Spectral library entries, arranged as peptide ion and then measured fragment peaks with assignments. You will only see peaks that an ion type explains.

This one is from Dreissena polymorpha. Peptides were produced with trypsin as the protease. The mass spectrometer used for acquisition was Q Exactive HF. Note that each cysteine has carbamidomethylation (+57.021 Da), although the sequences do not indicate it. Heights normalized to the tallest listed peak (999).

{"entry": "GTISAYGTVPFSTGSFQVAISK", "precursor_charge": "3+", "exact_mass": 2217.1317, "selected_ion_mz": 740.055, "mz_array": [159.077,201.123,217.134,234.145,235.108,245.128,254.150,276.135,304.130,314.150,322.140,332.161,347.229,412.219,418.267,517.336,575.285,645.396,684.857,733.354,792.464,832.420,879.490,936.513,1037.561,1124.591,1271.652,1368.726], "intensity_array": [280,302,999,842,209,436,448,207,454,217,327,220,260,224,499,402,227,305,249,224,213,241,247,670,266,717,241,448], "ion": ["b2","y4-NH3^2","int(PF-CO)","y2","int(AY)","int(PF)","b3-H2O","int(FQ)","int(SAY-H2O)","int(PFS-H2O)","int(SAY)","int(PFS)","y3","b5-H2O","y4","y5","b6-H2O","y6","y13^2","b8-H2O","y7","b9-H2O","y8","y9","y10","y11","y12","y13"]}
Match confidence: high